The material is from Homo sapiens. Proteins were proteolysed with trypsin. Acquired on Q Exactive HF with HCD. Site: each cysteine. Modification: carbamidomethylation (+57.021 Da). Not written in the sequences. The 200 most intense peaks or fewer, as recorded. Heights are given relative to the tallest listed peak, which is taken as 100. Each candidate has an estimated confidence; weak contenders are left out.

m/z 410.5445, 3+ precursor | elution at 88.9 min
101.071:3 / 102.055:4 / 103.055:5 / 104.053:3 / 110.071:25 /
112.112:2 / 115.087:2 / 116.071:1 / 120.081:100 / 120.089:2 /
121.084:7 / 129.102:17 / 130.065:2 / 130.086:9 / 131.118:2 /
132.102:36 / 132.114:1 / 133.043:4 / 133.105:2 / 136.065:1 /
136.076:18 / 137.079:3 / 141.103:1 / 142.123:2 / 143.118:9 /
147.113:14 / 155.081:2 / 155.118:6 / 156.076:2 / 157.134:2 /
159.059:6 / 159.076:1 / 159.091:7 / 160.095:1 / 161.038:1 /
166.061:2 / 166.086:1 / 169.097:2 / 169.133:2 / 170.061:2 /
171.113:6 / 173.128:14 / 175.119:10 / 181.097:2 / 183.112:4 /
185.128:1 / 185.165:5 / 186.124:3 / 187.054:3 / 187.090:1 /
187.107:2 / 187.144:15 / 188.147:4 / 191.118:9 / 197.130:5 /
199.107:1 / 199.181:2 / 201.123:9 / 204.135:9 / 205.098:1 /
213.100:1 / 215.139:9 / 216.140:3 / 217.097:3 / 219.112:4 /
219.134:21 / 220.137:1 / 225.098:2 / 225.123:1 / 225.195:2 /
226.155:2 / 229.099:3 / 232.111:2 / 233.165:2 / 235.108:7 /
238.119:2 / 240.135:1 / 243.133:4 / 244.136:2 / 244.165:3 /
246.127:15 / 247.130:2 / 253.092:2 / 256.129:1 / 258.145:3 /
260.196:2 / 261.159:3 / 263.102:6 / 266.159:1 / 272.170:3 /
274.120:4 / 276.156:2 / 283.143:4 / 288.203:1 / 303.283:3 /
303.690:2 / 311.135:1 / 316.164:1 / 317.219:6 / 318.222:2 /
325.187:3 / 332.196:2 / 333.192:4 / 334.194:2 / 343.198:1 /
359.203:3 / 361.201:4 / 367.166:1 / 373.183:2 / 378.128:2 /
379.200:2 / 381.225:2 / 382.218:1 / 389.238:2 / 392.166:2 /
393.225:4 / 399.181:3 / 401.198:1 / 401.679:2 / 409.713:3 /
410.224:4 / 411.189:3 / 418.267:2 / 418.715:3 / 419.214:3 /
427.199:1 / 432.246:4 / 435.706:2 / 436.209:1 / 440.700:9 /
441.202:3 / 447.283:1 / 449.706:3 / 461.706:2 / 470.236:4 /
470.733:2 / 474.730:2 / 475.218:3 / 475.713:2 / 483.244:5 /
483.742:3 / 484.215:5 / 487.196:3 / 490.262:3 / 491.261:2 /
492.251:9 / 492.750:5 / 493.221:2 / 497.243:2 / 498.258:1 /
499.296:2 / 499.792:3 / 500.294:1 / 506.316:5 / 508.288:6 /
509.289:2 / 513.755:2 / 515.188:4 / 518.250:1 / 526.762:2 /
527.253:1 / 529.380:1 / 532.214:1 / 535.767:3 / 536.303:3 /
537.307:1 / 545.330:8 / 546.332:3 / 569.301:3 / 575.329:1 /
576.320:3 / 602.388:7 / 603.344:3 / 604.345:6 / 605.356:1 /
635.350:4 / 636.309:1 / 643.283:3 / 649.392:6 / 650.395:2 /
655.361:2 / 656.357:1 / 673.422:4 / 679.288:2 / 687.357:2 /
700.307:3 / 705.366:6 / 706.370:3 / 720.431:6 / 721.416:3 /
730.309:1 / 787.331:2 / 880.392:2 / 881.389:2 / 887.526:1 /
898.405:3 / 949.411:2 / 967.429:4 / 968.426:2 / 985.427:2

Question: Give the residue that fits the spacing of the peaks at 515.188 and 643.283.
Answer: The match is lysine (K): gap 128.095, residue mass 128.095.

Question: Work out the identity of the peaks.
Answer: 132.10 (y1); 219.13 (y2); 263.10 (b2); 378.13 (b3); 515.19 (b4); 643.28 (b5); 700.31 (b6); 399.18 (b7^2+); 898.41 (b8); 449.71 (b8^2+); 201.12 (y2-18); 880.39 (b8-18); 440.70 (b8-18^2+); 497.24 (b9-18^2+); 235.11 (a2); 487.20 (a4); 238.12 (internal GPT-18); 256.13 (internal GPT); 110.07 (imm. H); 120.08 (imm. F); 121.08 (imm. F isotope); 133.11 (y1 isotope); 220.14 (y2 isotope); 441.20 (b8-18^2+ isotope); 881.39 (b8-18 isotope)

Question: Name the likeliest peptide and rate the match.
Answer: FDDHKGPTISL, very high

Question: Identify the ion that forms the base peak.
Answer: That's imm. F at m/z 120.081, in other words the immonium ion of phenylalanine.

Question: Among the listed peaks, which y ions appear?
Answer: y1 and y2.

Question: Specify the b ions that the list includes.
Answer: b2, b3, b4, b5, b6, b7 and b8.